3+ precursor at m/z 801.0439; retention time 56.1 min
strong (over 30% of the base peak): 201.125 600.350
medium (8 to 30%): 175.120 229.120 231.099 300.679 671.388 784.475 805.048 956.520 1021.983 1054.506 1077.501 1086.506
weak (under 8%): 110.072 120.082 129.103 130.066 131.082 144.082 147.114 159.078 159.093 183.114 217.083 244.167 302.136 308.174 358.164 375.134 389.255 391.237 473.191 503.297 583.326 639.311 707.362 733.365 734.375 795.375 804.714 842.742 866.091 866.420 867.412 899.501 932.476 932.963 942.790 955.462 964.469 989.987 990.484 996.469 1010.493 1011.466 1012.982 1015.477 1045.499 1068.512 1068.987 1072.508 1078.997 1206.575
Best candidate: LEDC[+57.0215]LM[+15.9949]VGLHTC[+57.0215]GDLAPNTLR - fairly high
Modified residues: carbamidomethylation on C4, oxidation on M6 and carbamidomethylation on C12
Measured neutral mass: 2400.110 Da
Residues whose order the peaks leave open: L1-D3, C4-G8, L9-C12, T19-L20
Labelled peaks:
- 600.35: y5
- 671.39: y6
- 300.68: y5++
- 784.48: y7
- 956.52: y9
- 175.12: y1
- 358.16: b3
- 734.38: y13++
- 110.07: H immonium
- 899.50: y8
- 503.30: y4
- 795.38: p-NH3+++
- 583.33: y5-NH3
- 389.26: y3
- 308.17: GLH internal

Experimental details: Sample from Homo sapiens. MS/MS fragmentation: HCD.